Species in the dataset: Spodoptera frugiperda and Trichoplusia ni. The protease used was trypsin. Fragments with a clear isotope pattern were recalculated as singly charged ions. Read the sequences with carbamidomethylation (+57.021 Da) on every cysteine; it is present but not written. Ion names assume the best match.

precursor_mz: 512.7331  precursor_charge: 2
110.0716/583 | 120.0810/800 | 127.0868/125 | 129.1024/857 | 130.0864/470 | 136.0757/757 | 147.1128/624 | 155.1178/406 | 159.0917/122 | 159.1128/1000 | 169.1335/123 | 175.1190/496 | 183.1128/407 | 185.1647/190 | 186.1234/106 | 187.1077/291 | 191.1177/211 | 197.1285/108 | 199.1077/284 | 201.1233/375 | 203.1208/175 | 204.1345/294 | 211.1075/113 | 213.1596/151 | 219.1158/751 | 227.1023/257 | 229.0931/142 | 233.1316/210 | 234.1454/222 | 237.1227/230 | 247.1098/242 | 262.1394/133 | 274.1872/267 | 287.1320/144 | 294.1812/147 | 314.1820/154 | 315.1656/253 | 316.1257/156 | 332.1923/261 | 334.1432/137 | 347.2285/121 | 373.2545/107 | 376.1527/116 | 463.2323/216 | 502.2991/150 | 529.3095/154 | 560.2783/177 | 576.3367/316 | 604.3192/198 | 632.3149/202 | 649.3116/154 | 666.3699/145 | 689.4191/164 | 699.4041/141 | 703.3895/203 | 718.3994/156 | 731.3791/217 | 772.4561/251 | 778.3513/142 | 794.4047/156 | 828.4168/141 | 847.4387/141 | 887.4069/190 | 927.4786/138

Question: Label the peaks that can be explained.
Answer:
  129.1024 y1-H2O
  219.1158 a2
  147.1128 y1
  130.0864 y1-NH3
  183.1128 b2-CH4SO
  204.1345 y2
  187.1077 y2-NH3
  332.1923 y3
  315.1656 y3-NH3
  247.1098 b2
  463.2323 y4
  649.3116 y5
  314.1820 y3-H2O
  778.3513 y6
  159.0917 imm. W
  376.1527 b3
  186.1234 y2-H2O

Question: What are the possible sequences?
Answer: M[Oxidation]VEWMQGK, 0.99

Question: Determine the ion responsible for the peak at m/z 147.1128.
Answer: m/z 147.1128 = y1; the last residue (K), charge 1+.